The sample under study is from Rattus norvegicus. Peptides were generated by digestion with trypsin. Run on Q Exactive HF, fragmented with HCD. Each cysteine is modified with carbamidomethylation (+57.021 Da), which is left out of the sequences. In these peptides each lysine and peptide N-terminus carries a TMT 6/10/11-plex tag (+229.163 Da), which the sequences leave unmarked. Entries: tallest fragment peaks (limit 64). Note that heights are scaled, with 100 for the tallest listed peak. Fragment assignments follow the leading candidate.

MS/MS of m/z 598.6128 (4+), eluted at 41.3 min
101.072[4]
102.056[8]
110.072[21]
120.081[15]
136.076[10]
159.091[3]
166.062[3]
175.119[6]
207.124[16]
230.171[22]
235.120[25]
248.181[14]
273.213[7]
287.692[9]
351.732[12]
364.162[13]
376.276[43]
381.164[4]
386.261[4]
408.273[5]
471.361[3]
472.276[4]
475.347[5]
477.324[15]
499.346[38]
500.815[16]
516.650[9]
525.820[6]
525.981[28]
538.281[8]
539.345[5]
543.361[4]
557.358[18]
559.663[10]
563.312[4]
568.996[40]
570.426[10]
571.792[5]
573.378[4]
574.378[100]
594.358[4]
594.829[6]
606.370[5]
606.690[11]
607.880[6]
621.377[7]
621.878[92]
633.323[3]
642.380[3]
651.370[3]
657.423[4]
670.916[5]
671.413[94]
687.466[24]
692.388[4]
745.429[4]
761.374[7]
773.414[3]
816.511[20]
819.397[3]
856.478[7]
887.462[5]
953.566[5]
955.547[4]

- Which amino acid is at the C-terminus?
  K = lysine.

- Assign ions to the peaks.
  376.276 [y1] | 477.324 [y2] | 574.378 [y3] | 287.692 [y3++] | 687.466 [y4] | 816.511 [y5] | 953.566 [y6] | 351.732 [b2++] | 408.273 [b3++] | 500.815 [b5++] | 557.358 [b6++] | 621.878 [b7++] | 671.413 [b8++] | 525.981 [b10+++] | 568.996 [b11+++] | 606.690 [b12+++] | 594.358 [p-NH3++++] | 207.124 [internal PH-CO] | 235.120 [internal PH] | 364.162 [internal PHE] | 102.056 [immonium E] | 110.072 [immonium H] | 230.171 [whole tag]

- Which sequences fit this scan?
  KDLANLEVPHELPTK, confident, 99%

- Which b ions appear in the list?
  b2, b3, b5, b6, b7, b8, b10, b11 and b12.